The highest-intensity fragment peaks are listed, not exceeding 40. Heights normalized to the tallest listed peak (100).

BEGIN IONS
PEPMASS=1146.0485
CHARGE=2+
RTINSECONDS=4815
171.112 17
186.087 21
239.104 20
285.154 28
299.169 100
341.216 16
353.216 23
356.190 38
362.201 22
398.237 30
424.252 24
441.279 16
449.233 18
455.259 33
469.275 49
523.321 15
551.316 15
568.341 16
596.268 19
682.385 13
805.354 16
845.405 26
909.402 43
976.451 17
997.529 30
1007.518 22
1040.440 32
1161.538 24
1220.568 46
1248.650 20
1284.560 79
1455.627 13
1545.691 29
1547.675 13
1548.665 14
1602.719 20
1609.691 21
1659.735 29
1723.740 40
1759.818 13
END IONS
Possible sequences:
* IGQVAVGGPGGNPFMGQQM(ox)SSQK, very strong
Formula: C96H155N29O32S2
Calculated monoisotopic mass: 2290.0834 Da
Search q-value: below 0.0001
Observed mass: 2290.082 Da
Labelled peaks: {"171.112": "b2", "186.087": "GQ internal", "285.154": "GQV internal", "299.169": "b3", "356.190": "GQVA internal", "362.201": "y3", "398.237": "b4", "441.279": "a5", "449.233": "y4", "469.275": "b5", "551.316": "b6-NH3", "568.341": "b6", "596.268": "y5", "682.385": "b8", "805.354": "y15++", "845.405": "y8-CH4SO", "909.402": "y8", "976.451": "y9-CH4SO", "1007.518": "b12", "1040.440": "y9", "1220.568": "y11-CH4SO", "1284.560": "y11", "1455.627": "y13", "1602.719": "y16-CH4SO", "1609.691": "y15", "1659.735": "y17-CH4SO", "1723.740": "y17"}

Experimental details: Percoll-gradient chloroplasts from rosette leaves; lysis with PreOmics iST buffer, S-trap trypsin digestion; nanoLC (EASY-nLC 1200, Aurora 25 cm C18, 160 min gradient) on Q Exactive HF, positive ESI, data-dependent top-12 MS/MS; label-free quantification. Sample details: organism: Arabidopsis thaliana; strain: Col-0; material: purified chloroplasts from rosette leaves; time: about 9 weeks after sowing; medium: potting mix, short day (10 h light); extract: PreOmics iST lysis, S-trap tryptic digest. Proteins were proteolysed with trypsin. Spectra from Q Exactive HF, fragmentation method HCD.